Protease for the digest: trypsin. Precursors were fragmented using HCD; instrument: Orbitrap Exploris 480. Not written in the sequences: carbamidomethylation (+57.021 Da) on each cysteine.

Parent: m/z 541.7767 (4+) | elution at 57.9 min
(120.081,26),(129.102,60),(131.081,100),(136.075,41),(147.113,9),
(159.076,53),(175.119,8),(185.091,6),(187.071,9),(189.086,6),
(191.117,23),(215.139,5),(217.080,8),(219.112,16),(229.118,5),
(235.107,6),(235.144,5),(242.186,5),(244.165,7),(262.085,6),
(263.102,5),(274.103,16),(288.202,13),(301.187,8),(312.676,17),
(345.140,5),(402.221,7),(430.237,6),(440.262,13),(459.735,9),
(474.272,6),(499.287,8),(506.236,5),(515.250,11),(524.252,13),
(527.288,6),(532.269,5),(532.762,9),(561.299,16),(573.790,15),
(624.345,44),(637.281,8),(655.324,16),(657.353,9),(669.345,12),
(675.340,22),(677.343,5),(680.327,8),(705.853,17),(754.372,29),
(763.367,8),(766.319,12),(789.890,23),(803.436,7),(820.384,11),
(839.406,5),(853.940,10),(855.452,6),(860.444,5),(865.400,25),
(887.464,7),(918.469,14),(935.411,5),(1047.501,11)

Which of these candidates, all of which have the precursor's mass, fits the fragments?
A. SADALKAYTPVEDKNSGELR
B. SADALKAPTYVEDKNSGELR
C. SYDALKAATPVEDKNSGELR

Choice B (SADALKAPTYVEDKNSGELR).

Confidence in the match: secure
Labelled peaks: 131.081 a2 | 159.076 b2 | 136.075 immonium Y | 754.372 y13++ | 789.890 y14++ | 675.340 y6 | 705.853 y12++ | 274.103 b3 | 655.324 y11++ | 561.299 y5 | 573.790 y10++ | 918.469 y8 | 288.202 y2 | 524.252 y9++ | 669.345 y18+++ | 1047.501 y9 | 515.250 y9-H2O++ | 853.940 y15++ | 657.353 b7 | 187.071 int. AD | 459.735 y8++ | 175.119 y1 | 402.221 y7++ | 803.436 y7 | 855.452 b9 | 474.272 y4 | 345.140 b4 | 242.186 int. LK | 229.118 int. VE